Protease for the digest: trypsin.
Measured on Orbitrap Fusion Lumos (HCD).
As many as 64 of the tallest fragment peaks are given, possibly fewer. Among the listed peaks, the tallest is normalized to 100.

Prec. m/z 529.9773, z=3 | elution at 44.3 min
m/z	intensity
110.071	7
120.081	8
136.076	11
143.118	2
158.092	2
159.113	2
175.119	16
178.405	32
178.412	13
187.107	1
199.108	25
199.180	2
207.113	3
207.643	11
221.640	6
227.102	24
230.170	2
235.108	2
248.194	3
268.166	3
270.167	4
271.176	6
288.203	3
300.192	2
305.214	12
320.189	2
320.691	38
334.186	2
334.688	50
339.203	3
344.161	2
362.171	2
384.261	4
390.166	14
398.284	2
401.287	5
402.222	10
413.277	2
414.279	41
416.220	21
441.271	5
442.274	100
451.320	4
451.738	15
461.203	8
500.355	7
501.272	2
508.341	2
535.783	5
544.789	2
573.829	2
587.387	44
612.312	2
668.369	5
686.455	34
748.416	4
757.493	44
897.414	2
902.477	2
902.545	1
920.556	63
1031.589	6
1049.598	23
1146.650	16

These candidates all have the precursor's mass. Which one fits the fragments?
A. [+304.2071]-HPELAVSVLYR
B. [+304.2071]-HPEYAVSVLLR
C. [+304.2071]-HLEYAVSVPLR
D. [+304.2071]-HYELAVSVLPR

Selected: B, [+304.2071]-HPEYAVSVLLR. Matched fragment ions of the b and y series: 10 for A, 21 for B, 6 for C and 5 for D.

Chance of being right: 99%
Labelled peaks:
- 175.119: y1
- 288.203: y2
- 401.287: y3
- 500.355: y4
- 587.387: y5
- 686.455: y6
- 757.493: y7
- 920.556: y8
- 1049.598: y9
- 1146.650: y10
- 573.829: y10^2
- 442.274: b1
- 221.640: b1^2
- 270.167: b2^2
- 668.369: b3
- 334.688: b3^2
- 416.220: b4^2
- 902.477: b5
- 451.738: b5^2
- 501.272: b6^2
- 544.789: b7^2
- 158.092: y1-NH3
- 271.176: y2-NH3
- 384.261: y3-NH3
- 902.545: y8-H2O
- 1031.589: y9-H2O
- 535.783: b7-H2O^2
- 414.279: a1
- 159.113: int(VS-CO)
- 187.107: int(VS)
- 199.108: int(PE-CO)
- 207.113: int(YA-CO)
- 227.102: int(PE)
- 235.108: int(YA)
- 300.192: int(SVL)
- 390.166: int(PEY)
- 413.277: int(SVLL)
- 461.203: int(PEYA)
- 110.071: H immonium
- 136.076: Y immonium
- 305.214: intact tag